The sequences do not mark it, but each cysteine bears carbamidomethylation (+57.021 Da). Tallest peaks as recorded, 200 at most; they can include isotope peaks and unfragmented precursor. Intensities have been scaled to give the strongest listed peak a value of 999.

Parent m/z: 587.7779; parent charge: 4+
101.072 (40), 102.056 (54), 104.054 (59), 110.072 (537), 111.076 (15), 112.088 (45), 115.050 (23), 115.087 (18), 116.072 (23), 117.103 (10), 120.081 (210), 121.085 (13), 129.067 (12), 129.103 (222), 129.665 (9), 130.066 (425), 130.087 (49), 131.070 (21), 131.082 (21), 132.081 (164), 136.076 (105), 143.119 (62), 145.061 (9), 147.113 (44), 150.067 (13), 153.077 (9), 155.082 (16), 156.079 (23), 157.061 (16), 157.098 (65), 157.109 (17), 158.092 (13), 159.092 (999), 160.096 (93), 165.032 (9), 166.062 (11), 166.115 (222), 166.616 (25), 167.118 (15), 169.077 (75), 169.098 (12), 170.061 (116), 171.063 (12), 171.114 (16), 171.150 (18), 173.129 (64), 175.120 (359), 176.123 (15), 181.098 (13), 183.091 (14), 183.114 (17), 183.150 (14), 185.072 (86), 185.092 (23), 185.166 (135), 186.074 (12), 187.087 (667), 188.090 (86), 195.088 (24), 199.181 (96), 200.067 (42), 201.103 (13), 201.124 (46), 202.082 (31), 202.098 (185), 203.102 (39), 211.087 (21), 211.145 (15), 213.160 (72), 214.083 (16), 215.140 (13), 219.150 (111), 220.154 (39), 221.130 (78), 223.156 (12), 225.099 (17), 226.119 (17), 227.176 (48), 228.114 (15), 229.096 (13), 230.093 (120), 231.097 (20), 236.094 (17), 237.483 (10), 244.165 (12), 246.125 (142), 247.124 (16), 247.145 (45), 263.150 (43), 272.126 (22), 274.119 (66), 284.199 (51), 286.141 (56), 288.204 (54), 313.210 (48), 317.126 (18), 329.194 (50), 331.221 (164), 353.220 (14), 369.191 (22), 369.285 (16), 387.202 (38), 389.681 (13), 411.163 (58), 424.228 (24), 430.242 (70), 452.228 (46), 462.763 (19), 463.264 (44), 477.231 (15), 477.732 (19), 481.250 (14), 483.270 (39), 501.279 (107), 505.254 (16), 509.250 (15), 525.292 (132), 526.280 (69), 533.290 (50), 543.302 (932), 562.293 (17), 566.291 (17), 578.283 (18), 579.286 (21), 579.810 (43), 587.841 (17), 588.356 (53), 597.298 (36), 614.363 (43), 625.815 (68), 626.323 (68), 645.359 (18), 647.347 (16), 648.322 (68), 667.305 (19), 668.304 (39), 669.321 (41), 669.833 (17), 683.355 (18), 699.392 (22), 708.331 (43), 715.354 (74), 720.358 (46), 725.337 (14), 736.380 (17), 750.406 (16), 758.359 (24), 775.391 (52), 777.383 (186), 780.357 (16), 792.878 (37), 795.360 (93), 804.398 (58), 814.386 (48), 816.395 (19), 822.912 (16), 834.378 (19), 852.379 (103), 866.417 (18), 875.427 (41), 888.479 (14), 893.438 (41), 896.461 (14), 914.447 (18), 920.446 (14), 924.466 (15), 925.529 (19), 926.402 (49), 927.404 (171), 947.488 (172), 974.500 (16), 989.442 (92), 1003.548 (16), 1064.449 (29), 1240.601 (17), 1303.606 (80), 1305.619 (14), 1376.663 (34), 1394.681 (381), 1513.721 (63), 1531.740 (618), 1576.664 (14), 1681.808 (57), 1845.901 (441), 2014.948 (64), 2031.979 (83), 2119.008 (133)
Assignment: (carb)-WSWGGSLHGSPSIHSADPDRR, probability 55%
Explained peaks: 175.12 -> y1; 331.22 -> y2; 166.12 -> y2^2+; 543.30 -> y4; 816.40 -> y7; 477.23 -> y8^2+; 625.82 -> y11^2+; 1394.68 -> y13; 1531.74 -> y14; 822.91 -> y15^2+; 1845.90 -> y18; 2031.98 -> y19; 2119.01 -> y20; 230.09 -> b1; 317.13 -> b2; 725.34 -> b20^3+; 157.11 -> y1-H2O; 158.09 -> y1-NH3; 313.21 -> y2-H2O; 525.29 -> y4-H2O; 526.28 -> y4-NH3; 263.15 -> y4-H2O^2+; 1376.66 -> y13-H2O; 1513.72 -> y14-H2O; 914.45 -> y18-H2O^2+; 2014.95 -> y19-NH3; 202.10 -> a1; 115.05 -> int GG; 145.06 -> int GS; 157.10 -> int SP-CO; 173.13 -> int SL-CO; 183.11 -> int SL-H2O; 185.09 -> int SP; 195.09 -> int HG; 201.12 -> int SL; 202.08 -> int GGS; 225.10 -> int HS; 246.13 -> int SW-CO; 272.13 -> int SPS; 274.12 -> int SW; 369.19 -> int PDR; 411.16 -> int HSAD; 110.07 -> Imm-H; 112.09 -> Imm-R-NH3; 159.09 -> Imm-W; 111.08 -> Imm-H isotope; 160.10 -> Imm-W isotope; 166.62 -> y2^2+ isotope; 176.12 -> y1 isotope; 203.10 -> a1 isotope; 231.10 -> b1 isotope

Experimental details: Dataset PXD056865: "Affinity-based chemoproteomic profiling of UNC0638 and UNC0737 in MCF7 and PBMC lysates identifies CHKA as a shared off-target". Taxonomy: Homo sapiens. Conditions of this sample: strain: MCF7; material: whole cell lysate; extract: affinity pull-down on immobilised UNC0965 (biotinylated UNC0638). Protease for the digest: trypsin. MS instrument: Q Exactive. Peaks come from MaxQuant's processed lists, in which most multiply charged fragments are given as 1+.